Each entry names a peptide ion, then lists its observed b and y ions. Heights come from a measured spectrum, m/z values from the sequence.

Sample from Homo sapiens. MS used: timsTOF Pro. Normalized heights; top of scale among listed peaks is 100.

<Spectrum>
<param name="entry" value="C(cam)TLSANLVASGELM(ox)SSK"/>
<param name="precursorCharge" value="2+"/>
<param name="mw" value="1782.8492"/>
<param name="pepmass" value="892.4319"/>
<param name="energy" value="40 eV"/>
<mzs>262.086 321.177 375.170 462.202 468.212 533.239 581.296 647.282 710.339 760.366 767.360 854.392 859.434 925.430 930.471 1017.503 1024.498 1137.582 1203.567 1251.625 1322.662 1409.694</mzs>
<intensities>56 12 51 55 57 14 51 56 79 56 100 44 76 77 87 42 56 13 29 56 13 14</intensities>
<label>"b_2" "y_3" "b_3" "b_4" "y_4" "b_5" "y_5" "b_6" "y_6" "b_7" "y_7" "y_8" "b_8" "y_9" "b_9" "b_10" "y_10" "y_11" "b_12" "y_12" "y_13" "y_14"</label>
</Spectrum>

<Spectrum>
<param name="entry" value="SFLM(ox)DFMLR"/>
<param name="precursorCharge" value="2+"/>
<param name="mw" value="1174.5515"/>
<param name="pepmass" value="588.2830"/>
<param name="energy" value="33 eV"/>
<mzs>235.108 348.192 419.243 495.227 566.312 681.339 828.374 941.458</mzs>
<intensities>64 52 32 37 41 100 48 16</intensities>
<label>"b_2" "b_3" "y_3" "b_4" "y_4" "y_5" "y_6" "y_7"</label>
</Spectrum>

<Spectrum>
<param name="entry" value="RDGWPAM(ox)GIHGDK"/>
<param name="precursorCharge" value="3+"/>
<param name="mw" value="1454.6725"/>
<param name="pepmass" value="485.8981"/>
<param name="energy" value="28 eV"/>
<mzs>228.614 258.122 272.135 306.648 313.666 319.161 329.157 342.167 456.220 471.229 515.236 564.269 569.267 569.304 592.779 612.289 626.326 650.293 655.291 683.326 773.361 830.361 844.398 887.383 941.451</mzs>
<intensities>10 17 22 24 14 19 33 12 29 16 100 7 13 24 16 11 31 9 9 28 10 16 14 14 19</intensities>
<label>"y_4++" "b_4++" "b_2" "b_5++" "y_6++" "y_3" "b_3" "b_6++" "y_4" "y_9++" "b_4" "y_10++" "b_10++" "y_5" "y_11++" "b_5" "y_6" "y_12++" "b_12++" "b_6" "y_7" "b_7" "y_8" "b_8" "y_9"</label>
</Spectrum>

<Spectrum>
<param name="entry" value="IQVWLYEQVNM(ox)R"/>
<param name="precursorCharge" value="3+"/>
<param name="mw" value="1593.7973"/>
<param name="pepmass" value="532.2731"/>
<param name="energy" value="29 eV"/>
<mzs>242.150 341.218 436.197 527.298 535.266 640.382 663.324 792.367 803.445 955.430</mzs>
<intensities>53 46 45 36 100 17 52 7 7 50</intensities>
<label>"b_2" "b_3" "y_3" "b_4" "y_4" "b_5" "y_5" "y_6" "b_6" "y_7"</label>
</Spectrum>

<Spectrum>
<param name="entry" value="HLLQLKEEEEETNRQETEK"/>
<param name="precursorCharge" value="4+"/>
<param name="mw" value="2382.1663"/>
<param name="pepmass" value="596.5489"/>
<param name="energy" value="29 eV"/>
<mzs>251.150 276.155 364.234 377.203 431.761 492.293 503.252 560.803 567.773 605.377 625.325 632.294 634.304 689.846 696.815 761.337 825.858 889.906 904.448 946.448 1134.539</mzs>
<intensities>43 45 17 35 62 97 40 72 75 59 38 57 64 66 16 32 100 26 27 30 16</intensities>
<label>"b_2" "y_2" "b_3" "y_3" "b_7++" "b_4" "y_8++" "b_9++" "y_9++" "b_5" "b_10++" "y_10++" "y_5" "b_11++" "y_11++" "y_12++" "y_13++" "y_14++" "y_7" "y_15++" "y_9"</label>
</Spectrum>

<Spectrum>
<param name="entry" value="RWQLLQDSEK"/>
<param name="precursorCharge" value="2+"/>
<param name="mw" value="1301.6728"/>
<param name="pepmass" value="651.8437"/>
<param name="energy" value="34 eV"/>
<mzs>343.188 363.187 471.246 478.214 584.330 606.273 697.414 719.357 825.473 832.441 940.500 1027.532 1156.575</mzs>
<intensities>77 100 71 10 65 47 46 65 34 22 50 10 67</intensities>
<label>"b_2" "y_3" "b_3" "y_4" "b_4" "y_5" "b_5" "y_6" "b_6" "y_7" "b_7" "b_8" "b_9"</label>
</Spectrum>

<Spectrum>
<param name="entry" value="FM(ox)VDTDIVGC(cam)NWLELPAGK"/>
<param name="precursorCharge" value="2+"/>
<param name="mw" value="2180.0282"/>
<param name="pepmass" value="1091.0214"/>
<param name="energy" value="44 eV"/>
<mzs>275.171 295.111 372.224 394.180 485.308 509.206 610.254 614.351 725.281 727.435 838.365 913.514 937.434 994.455 1027.557 1154.486 1187.588 1244.609 1268.529 1343.678 1456.762 1696.734</mzs>
<intensities>27 57 100 28 64 42 17 90 19 5 47 27 18 24 17 24 28 10 4 15 12 5</intensities>
<label>"y_3" "b_2" "y_4" "b_3" "y_5" "b_4" "b_5" "y_6" "b_6" "y_7" "b_7" "y_8" "b_8" "b_9" "y_9" "b_10" "y_10" "y_11" "b_11" "y_12" "y_13" "b_14"</label>
</Spectrum>

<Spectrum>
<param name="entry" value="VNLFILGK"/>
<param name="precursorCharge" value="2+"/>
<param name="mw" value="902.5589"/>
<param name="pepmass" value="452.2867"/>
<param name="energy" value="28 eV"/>
<mzs>204.134 214.119 317.218 327.203 430.302 474.271 577.371 587.355 690.455 700.439 804.498</mzs>
<intensities>43 33 34 85 84 15 72 16 100 21 41</intensities>
<label>"y_2" "b_2" "y_3" "b_3" "y_4" "b_4" "y_5" "b_5" "y_6" "b_6" "y_7"</label>
</Spectrum>

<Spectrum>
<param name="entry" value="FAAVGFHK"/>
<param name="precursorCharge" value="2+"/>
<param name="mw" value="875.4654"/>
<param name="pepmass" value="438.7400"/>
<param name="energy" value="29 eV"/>
<mzs>219.113 284.172 290.150 431.240 446.240 488.262 587.330 593.308 658.367 729.404</mzs>
<intensities>28 89 18 31 30 100 52 17 71 96</intensities>
<label>"b_2" "y_2" "b_3" "y_3" "b_5" "y_4" "y_5" "b_6" "y_6" "y_7"</label>
</Spectrum>

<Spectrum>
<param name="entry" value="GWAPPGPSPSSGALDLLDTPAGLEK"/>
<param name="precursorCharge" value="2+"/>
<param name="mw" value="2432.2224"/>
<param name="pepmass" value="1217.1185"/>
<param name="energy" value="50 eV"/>
<mzs>244.108 315.145 389.239 412.198 446.261 517.298 566.272 614.351 663.325 715.398 750.357 830.425 934.442 943.509 1149.532 1262.616</mzs>
<intensities>79 39 13 34 100 90 64 71 27 53 75 64 30 14 34 53</intensities>
<label>"b_2" "b_3" "y_3" "b_4" "y_4" "y_5" "b_6" "y_6" "b_7" "y_7" "b_8" "y_8" "b_10" "y_9" "b_13" "b_14"</label>
</Spectrum>

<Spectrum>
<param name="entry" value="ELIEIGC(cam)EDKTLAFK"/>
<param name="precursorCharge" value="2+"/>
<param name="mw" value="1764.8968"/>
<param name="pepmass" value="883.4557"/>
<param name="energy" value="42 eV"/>
<mzs>243.134 294.181 356.218 365.218 478.302 485.261 579.350 598.345 655.366 707.445 951.515 1111.545 1168.567 1281.651 1288.609 1472.730</mzs>
<intensities>87 37 68 81 41 100 39 12 61 19 31 41 91 8 21 29</intensities>
<label>"b_2" "y_2" "b_3" "y_3" "y_4" "b_4" "y_5" "b_5" "b_6" "y_6" "y_8" "y_9" "y_10" "y_11" "b_11" "b_13"</label>
</Spectrum>

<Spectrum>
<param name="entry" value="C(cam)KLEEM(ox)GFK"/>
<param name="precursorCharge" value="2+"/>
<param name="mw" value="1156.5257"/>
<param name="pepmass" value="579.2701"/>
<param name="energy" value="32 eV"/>
<mzs>289.133 294.181 351.203 402.217 498.238 531.260 627.281 660.302 756.323 807.338 864.359 869.407</mzs>
<intensities>60 31 55 92 91 30 38 31 62 23 19 100</intensities>
<label>"b_2" "y_2" "y_3" "b_3" "y_4" "b_4" "y_5" "b_5" "y_6" "b_6" "b_7" "y_7"</label>
</Spectrum>

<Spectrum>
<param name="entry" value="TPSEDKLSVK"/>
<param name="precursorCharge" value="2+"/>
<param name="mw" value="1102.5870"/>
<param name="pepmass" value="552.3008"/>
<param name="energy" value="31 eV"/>
<mzs>246.181 286.140 333.213 415.182 446.297 530.209 658.304 689.419 818.462 905.494 957.489 1002.547</mzs>
<intensities>62 91 62 55 45 79 14 100 78 55 41 75</intensities>
<label>"y_2" "b_3" "y_3" "b_4" "y_4" "b_5" "b_6" "y_6" "y_7" "y_8" "b_9" "y_9"</label>
</Spectrum>